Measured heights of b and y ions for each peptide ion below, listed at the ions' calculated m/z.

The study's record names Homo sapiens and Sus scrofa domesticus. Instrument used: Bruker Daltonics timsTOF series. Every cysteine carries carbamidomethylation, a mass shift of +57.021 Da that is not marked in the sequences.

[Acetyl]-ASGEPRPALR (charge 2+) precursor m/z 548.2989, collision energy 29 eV
387.15,0.26 b4;456.29,1.00 y4;484.20,0.05 b5;612.39,0.72 y5;640.30,0.32 b6;709.45,0.74 y6
895.51,0.33 y8

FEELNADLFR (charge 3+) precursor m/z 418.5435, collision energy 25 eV
277.12,0.34 b2;311.17,1.00 y5^2;322.19,0.70 y2;406.16,0.55 b3;435.27,0.61 y3;519.24,0.42 b4
550.30,0.34 y4;621.34,0.24 y5;735.38,0.38 y6

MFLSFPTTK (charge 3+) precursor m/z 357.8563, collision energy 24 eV
248.16,0.88 y2;279.12,0.50 b2;349.21,0.72 y3;392.20,0.68 b3;446.26,1.00 y4;479.23,0.47 b4
593.33,0.76 y5;680.36,0.49 y6

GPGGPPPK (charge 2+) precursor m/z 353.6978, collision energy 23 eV
212.10,0.05 b3;244.17,0.12 y2;269.12,0.06 b4;341.22,0.45 y3;366.18,0.14 b5;438.27,0.39 y4
463.23,0.12 b6;495.29,0.16 y5;552.31,1.00 y6;560.28,0.03 b7;649.37,0.04 y7

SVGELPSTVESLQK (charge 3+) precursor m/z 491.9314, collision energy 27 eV
275.17,0.91 y2;352.20,0.79 y6^2;373.17,0.47 b4;388.26,0.45 y3;475.29,0.57 y4;486.26,0.61 b5
494.77,0.68 y9^2;551.31,0.93 y10^2;583.31,0.88 b6;604.33,0.51 y5;703.40,0.65 y6;771.39,0.46 b8
804.45,0.42 y7;891.48,1.00 y8;988.53,0.20 y9

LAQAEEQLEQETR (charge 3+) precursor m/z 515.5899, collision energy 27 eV
276.17,1.00 y2;313.19,0.44 b3;331.66,0.09 y5^2;405.21,0.46 y3;513.27,0.77 b5;533.27,0.45 y4
642.31,0.39 b6;662.31,0.76 y5;770.37,0.72 b7;775.39,0.40 y6;883.45,0.26 b8;903.45,0.51 y7

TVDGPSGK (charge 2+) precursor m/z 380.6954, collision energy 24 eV
204.13,0.09 y2;291.17,0.09 y3;388.22,0.07 y4;445.24,0.17 y5;560.27,1.00 y6;614.28,0.05 b7
659.34,0.08 y7

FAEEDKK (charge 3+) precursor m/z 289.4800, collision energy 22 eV
275.21,0.73 y2;360.18,0.61 y6^2;390.23,0.61 y3;519.28,1.00 y4;648.32,0.24 y5

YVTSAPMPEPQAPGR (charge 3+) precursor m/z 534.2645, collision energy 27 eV
313.17,0.64 y6^2;329.19,0.29 y3;364.19,0.07 b3;400.23,0.32 y4;426.22,0.58 y8^2;451.22,0.48 b4
491.74,0.62 y9^2;522.26,0.76 b5;528.29,0.48 y5;540.27,0.75 y10^2;619.30,0.42 y12^2;619.31,0.45 b6
625.34,1.00 y6;669.83,0.92 y13^2;750.35,0.15 b7;754.38,0.75 y7;851.44,0.76 y8;976.44,0.44 b9
982.48,0.15 y9

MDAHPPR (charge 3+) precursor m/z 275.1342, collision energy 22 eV
253.65,0.21 y4^2;272.17,0.27 y2;369.22,1.00 y3;506.28,0.13 y4;577.32,0.09 y5

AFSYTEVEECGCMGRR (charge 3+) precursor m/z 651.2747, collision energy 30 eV
306.14,0.42 b3;469.21,0.40 b4;577.73,0.63 y9^2;627.26,0.50 y10^2;691.78,1.00 y11^2;736.33,0.54 y6
742.31,0.60 y12^2;823.84,0.69 y13^2;867.36,0.65 y14^2;896.36,0.39 y7;940.89,0.40 y15^2